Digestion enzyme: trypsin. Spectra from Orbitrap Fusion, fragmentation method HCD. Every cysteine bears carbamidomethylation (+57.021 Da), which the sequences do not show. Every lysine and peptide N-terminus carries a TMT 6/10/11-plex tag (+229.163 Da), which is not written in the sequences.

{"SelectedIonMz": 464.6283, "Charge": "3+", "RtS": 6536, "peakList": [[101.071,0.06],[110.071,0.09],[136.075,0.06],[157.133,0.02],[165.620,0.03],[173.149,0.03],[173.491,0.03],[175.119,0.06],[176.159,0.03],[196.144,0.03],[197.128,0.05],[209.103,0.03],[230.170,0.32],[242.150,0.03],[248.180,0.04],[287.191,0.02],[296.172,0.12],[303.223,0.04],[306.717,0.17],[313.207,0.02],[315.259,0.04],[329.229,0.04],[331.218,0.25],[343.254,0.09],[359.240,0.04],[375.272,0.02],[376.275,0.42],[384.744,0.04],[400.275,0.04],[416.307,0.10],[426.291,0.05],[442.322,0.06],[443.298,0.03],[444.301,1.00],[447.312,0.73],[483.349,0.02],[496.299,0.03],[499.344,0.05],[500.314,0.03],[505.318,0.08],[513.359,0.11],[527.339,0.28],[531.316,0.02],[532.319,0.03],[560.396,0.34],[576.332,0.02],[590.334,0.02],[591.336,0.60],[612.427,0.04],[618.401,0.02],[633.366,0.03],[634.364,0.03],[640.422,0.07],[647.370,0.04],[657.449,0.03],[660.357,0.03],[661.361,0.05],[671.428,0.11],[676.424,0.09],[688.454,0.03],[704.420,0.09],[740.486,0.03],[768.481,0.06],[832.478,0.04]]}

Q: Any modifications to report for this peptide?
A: Yes. Present: oxidation on M3.

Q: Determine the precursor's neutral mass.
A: That works out to 1390.863 Da: (m/z − 1.00728) × 3.

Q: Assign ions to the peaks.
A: y1 +K (376.275); y2 +A (447.312); y3 +I (560.396); y4 +Q (688.454); b1 +T (331.218); b2 +L (444.301); b3 +M(+15.99) (591.336); b4 +L (704.420); b5 +Q (832.478); y4-NH3 (671.428); b2-H2O (426.291); b3-CH4SO (527.339); b4-CH4SO (640.422); b5-CH4SO (768.481); a1 (303.223); a2 (416.307); a4 (676.424); parent-CH4SO^3+ (443.298); internal-LQ (242.150); immonium Q (101.071); cleaved tag (230.170)

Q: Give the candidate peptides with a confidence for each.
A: TLM(+15.99)LQIAK (confidence 99%)

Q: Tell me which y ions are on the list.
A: y1, y2, y3 and y4.

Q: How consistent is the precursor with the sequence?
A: Computed m/z 464.6281, giving +0.5 ppm error.

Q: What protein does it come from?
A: Troponin I, cardiac muscle (TNNI3, A0A8D1N9E9), residues 114 to 121 (other genes whose proteins hold it: 6).

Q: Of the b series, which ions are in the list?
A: b1, b2, b3, b4 and b5.